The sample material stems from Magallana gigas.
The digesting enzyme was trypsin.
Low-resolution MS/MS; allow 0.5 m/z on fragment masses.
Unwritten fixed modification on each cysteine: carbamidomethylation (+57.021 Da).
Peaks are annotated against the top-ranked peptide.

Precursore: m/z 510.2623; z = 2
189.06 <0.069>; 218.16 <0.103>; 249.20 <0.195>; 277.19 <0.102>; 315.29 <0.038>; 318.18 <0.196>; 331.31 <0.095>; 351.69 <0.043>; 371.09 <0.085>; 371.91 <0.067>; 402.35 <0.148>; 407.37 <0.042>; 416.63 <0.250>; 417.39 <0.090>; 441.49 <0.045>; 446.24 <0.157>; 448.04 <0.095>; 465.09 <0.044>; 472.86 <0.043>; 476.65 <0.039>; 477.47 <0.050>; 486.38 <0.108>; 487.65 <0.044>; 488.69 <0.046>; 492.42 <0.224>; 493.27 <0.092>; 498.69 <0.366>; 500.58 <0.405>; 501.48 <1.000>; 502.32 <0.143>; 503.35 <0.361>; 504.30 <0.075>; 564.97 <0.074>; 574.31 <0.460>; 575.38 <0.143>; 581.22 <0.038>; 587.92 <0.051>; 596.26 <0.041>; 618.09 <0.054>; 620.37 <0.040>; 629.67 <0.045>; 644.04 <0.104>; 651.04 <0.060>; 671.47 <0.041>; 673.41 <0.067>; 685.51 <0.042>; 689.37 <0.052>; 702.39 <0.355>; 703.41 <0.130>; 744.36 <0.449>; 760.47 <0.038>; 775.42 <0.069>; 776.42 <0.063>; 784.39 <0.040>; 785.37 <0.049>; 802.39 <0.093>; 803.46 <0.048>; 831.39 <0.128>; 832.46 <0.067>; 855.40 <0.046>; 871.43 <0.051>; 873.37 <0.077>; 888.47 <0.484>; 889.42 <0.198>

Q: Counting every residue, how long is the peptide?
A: Its length is 10 residues.

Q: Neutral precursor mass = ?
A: First m/z − 1.00728, then × 2: 1018.510 Da.

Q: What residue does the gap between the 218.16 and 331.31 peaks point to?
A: Subtraction gives 113.15, which matches the residue mass of leucine or isoleucine (L/I) (113.08).

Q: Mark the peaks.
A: y2 at 218.16, y3 at 331.31, y4 at 402.35, y5 at 503.35, y6 at 574.31, y7 at 702.39, y7^2 at 351.69, y8 at 831.39, y9 at 888.47, b2 at 189.06, b3 at 318.18, b4 at 446.24, b7 at 689.37, b8 at 802.39, b9 at 873.37, y5-17 at 486.38, y9-17 at 871.43, b8-18 at 784.39, b8-17 at 785.37, b9-18 at 855.40, precursor-18^2 at 501.48, y5 isotope at 504.30, y6 isotope at 575.38, y7 isotope at 703.41, b8 isotope at 803.46, y8 isotope at 832.46, y9 isotope at 889.42

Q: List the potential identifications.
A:
1) MGEQATALAK (firm)

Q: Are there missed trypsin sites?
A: Count: 0.

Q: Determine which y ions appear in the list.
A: y2, y3, y4, y5, y6, y7, y8 and y9.